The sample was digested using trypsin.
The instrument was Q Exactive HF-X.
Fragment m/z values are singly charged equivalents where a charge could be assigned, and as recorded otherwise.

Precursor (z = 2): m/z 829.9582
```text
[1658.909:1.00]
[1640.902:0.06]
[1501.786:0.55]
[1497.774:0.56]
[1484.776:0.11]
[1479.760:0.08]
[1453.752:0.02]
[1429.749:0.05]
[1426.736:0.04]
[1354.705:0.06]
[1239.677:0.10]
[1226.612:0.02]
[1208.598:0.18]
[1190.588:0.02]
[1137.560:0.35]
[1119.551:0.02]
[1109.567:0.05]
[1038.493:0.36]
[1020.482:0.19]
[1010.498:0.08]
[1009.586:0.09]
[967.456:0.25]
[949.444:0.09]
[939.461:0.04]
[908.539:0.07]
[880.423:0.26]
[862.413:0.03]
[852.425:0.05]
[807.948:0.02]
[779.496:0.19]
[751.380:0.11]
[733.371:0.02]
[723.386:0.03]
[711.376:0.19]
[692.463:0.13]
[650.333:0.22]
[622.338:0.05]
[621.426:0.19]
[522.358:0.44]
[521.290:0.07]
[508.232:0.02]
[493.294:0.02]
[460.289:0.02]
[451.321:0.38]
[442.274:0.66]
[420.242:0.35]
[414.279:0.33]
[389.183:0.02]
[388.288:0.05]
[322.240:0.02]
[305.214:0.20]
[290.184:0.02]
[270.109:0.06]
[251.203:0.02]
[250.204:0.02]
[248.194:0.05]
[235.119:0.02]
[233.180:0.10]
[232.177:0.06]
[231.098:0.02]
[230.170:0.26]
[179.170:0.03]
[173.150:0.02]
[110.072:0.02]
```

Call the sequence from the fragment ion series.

Precursor m/z 829.9582, charge 2+, neutral mass 1657.902 Da.

y series (read from the C-terminus; start 19.018, water plus a proton):
y1 451.321: +432.303 = K(+304.21)
y2 522.358: +71.037 = A
y3 621.426: +99.068 = V
y4 692.463: +71.037 = A
y5 779.496: +87.033 = S
y6 908.539: +129.043 = E
y7 1009.586: +101.047 = T
y9 1239.677: +230.091 = tentatively E + T, or M + V, order unknown
What is left from the last y ion to MH+: 419.23 = D with the terminal +304.21

Stepping through the b ions from the N-terminus, beginning from a proton (1.007):
b1 420.242: +419.235 = D with the terminal +304.21
b2 521.290: +101.048 = T
b3 650.333: +129.043 = E
b4 751.380: +101.047 = T
b5 880.423: +129.043 = E
b6 967.456: +87.033 = S
b7 1038.493: +71.037 = A
b8 1137.560: +99.067 = V
b9 1208.598: +71.038 = A
The last b ion falls 432.30 short of MH+ minus water, which corresponds to K(+304.21)

This spectrum was matched to (+304.21)-DTETESAVAK(+304.21), which has a computed mass of 1657.902 Da.

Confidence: 99%
Peak labels:
- prec, 1658.91
- y2, 522.36
- y1, 451.32
- b7, 1038.49
- b8, 1137.56
- b1, 420.24
- b5, 880.42
- b6, 967.46
- b3, 650.33
- cleaved tag, 305.21
- y3, 621.43
- b7-H2O, 1020.48
- y5, 779.50
- b9, 1208.60
- y4, 692.46
- b4, 751.38
- y9, 1239.68
- y7, 1009.59
- b6-H2O, 949.44
- a7, 1010.50
- y6, 908.54
- b2, 521.29
- a8, 1109.57
- a3, 622.34
- a5, 852.43
- a6, 939.46
- b5-H2O, 862.41
- a4, 723.39
- b4-H2O, 733.37
- b8-H2O, 1119.55
- a2, 493.29
- internal TE, 231.10
- b9-H2O, 1190.59